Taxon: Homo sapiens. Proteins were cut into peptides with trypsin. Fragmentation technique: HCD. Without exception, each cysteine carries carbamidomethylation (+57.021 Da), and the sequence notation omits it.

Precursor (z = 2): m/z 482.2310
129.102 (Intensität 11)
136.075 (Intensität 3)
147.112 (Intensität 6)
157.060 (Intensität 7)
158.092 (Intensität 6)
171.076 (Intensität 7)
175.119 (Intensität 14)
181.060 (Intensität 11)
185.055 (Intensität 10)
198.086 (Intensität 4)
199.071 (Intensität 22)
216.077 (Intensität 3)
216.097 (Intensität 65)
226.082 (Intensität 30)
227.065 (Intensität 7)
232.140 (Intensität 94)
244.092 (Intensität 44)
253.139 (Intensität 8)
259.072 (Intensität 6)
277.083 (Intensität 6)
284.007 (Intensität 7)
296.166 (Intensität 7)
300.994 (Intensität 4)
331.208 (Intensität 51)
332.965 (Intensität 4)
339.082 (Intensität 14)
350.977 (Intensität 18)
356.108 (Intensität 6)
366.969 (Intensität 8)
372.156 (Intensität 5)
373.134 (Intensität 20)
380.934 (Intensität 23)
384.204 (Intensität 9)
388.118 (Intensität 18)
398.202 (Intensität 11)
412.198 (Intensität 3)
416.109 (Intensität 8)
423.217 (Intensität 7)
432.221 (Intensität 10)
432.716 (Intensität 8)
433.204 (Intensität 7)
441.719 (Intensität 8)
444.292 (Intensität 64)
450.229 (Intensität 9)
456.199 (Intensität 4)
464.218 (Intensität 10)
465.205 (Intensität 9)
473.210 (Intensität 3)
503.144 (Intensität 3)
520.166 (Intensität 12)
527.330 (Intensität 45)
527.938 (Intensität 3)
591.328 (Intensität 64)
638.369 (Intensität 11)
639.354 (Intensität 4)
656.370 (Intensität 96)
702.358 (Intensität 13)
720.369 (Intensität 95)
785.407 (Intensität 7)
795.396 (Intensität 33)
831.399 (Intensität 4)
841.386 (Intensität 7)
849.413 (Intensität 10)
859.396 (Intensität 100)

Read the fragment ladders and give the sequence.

Precursor m/z 482.2310, charge 2+, neutral mass 962.447 Da.

y series, reading in from the C-terminus, initial value water plus a proton (19.018):
y1 175.119: +156.101 = R
y2 232.140: +57.021 = G
y3 331.208: +99.068 = V
y4 444.292: +113.084 = L/I
y5 591.328: +147.036 = M(+15.99)
y6 720.369: +129.041 = E
y7 849.413: +129.044 = E
Mass difference, last y ion to MH+: 114.04 = N

b series, read from the N-terminus, beginning at a proton (1.007):
b2 244.092: +243.085 = possibly D + Q, or E + N, or G + W
b3 373.134: +129.042 = E
b4 520.166: +147.032 = M(+15.99)

NEEM[Oxidation]LVGR, calculated mass 962.449 Da, is the peptide that was matched. The mass differences alone cannot distinguish L from I.

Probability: 99%
Fragment ions: 656.370 y6-CH4SO | 720.369 y6 | 232.140 y2 | 216.097 a2 | 444.292 y4 | 591.328 y5 | 331.208 y3 | 527.330 y5-CH4SO | 244.092 b2 | 226.082 b2-H2O | 373.134 b3 | 175.119 y1 | 702.358 y6-H2O | 520.166 b4 | 849.413 y7 | 450.229 precursor-CH4SO(2+) | 296.166 y5(2+) | 227.065 b2-NH3 | 277.083 internal-EM[Oxidation] | 356.108 b3-NH3 | 158.092 y1-NH3 | 259.072 internal-EM[Oxidation]-H2O | 831.399 y7-H2O | 503.144 b4-NH3